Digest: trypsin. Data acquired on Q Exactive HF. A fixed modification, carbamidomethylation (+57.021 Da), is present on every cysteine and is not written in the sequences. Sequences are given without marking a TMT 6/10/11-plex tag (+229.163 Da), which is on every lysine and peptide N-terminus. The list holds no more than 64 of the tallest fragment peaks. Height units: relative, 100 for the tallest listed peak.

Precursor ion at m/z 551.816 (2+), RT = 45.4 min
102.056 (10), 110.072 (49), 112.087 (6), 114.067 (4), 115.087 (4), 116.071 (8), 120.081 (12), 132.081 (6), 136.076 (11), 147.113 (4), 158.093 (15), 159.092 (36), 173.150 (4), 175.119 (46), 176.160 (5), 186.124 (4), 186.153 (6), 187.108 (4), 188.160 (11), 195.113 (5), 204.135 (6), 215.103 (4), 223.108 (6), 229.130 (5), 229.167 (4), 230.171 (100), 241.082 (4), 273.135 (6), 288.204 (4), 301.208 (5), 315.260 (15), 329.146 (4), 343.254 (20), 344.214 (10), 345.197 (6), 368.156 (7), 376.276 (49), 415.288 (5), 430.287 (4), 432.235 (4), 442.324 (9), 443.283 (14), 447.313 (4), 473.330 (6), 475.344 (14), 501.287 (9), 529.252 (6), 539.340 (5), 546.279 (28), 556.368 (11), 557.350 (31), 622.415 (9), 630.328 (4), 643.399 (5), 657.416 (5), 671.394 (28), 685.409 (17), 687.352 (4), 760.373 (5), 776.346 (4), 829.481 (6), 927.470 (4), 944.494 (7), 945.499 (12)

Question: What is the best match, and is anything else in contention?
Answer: LVDNWAR (prob. 0.99)

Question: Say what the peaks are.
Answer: immonium R-NH3 112.087, y1-NH3 158.093, immonium W 159.092, y1 175.119, y2-NH3 229.130, tag ion 230.171, a1 315.260, internal VDN 329.146, b1 343.254, y3 432.235, b2 442.324, y4-NH3 529.252, b3-H2O 539.340, y4 546.279, b3 557.350, a4 643.399, b4 671.394, y6 760.373

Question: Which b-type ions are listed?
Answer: b1, b2, b3 and b4.

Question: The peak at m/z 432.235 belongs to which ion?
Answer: Ion: y3. m/z: 432.235. Corresponds to the last 3 residues (WAR), charge 1+.

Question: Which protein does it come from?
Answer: Serine/threonine-protein kinase WNK1 (Wnk1, P83741), residues 2248 to 2254.